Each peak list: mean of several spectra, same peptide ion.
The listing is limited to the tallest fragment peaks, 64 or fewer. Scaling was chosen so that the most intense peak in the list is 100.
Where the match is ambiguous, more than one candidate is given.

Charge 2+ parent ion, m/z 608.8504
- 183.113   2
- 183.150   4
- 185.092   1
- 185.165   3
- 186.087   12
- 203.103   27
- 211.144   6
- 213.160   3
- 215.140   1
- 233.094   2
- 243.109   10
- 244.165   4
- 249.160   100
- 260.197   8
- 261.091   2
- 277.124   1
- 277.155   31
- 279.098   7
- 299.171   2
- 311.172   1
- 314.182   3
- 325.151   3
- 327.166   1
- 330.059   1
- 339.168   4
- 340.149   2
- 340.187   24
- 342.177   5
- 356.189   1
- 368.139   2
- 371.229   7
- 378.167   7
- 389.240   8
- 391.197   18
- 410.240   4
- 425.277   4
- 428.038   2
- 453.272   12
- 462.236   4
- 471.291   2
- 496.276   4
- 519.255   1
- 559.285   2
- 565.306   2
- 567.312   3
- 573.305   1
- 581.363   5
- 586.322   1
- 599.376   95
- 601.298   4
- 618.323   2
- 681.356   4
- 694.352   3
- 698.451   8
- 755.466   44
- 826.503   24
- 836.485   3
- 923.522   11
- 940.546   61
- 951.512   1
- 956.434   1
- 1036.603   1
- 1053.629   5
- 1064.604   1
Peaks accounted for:
ion	m/z
y2+	260.197
y3+	389.240
y5+	599.376
y6+	698.451
y7+	755.466
y8+	826.503
y9+	940.546
y10+	1053.629
b2+	277.155
b3+	391.197
b4+	462.236
b5+	519.255
b6+	618.323
y3-H2O+	371.229
y5-H2O+	581.363
y9-NH3+	923.522
y10-NH3+	1036.603
b6-NH3+	601.298
a2+	249.160
PI-CO internal	183.150
NA internal	186.087
PI internal	211.144
NAG internal	243.109
LNA internal	299.171
PIE internal	340.187
NAGV internal	342.177
LNAG internal	356.189
PIEI internal	453.272
Peptide matches:
#1 YLNAGVPIEIK (very strong, 99%)
Mods: none
Calculated monoisotopic mass: 1215.6863 Da
Explained intensity: 82%
Backbone bonds with an ion: 8 of 10
Protein: Universal stress protein E (uspE, P0AAC0)

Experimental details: The biological material was derived from Escherichia coli. Fragmentation mode: HCD.